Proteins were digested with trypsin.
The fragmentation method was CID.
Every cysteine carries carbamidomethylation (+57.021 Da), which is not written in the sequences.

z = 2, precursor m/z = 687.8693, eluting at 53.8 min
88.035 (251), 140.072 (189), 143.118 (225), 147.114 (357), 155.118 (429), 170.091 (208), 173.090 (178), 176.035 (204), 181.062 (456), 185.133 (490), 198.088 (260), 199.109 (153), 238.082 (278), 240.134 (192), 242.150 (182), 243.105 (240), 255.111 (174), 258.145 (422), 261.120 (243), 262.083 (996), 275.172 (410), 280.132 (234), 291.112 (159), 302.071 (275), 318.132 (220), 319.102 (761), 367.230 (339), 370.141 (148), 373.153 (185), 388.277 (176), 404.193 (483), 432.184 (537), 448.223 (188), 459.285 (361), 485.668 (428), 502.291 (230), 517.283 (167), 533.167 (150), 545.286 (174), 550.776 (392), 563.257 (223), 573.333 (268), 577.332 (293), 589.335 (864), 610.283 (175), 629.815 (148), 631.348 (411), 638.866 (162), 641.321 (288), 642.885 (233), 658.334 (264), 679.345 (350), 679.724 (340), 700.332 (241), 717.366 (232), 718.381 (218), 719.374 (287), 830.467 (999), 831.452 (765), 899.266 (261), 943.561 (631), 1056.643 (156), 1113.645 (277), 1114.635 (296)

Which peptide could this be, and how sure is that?
NM(+15.99)GLLLQSNLQK (confident, 99%)

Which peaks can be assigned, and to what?
147.114 -> y1; 198.088 -> b2-CH4SO; 258.145 -> y2-NH3; 262.083 -> b2; 275.172 -> y2; 291.112 -> a3; 319.102 -> b3; 404.193 -> a4; 432.184 -> b4; 502.291 -> y4; 517.283 -> a5; 545.286 -> b5; 589.335 -> y5; 641.321 -> b6-NH3; 830.467 -> y7; 943.561 -> y8; 1056.643 -> y9; 1113.645 -> y10

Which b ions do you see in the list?
b2, b3, b4 and b5.

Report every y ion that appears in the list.
y1, y2, y4, y5, y7, y8, y9 and y10.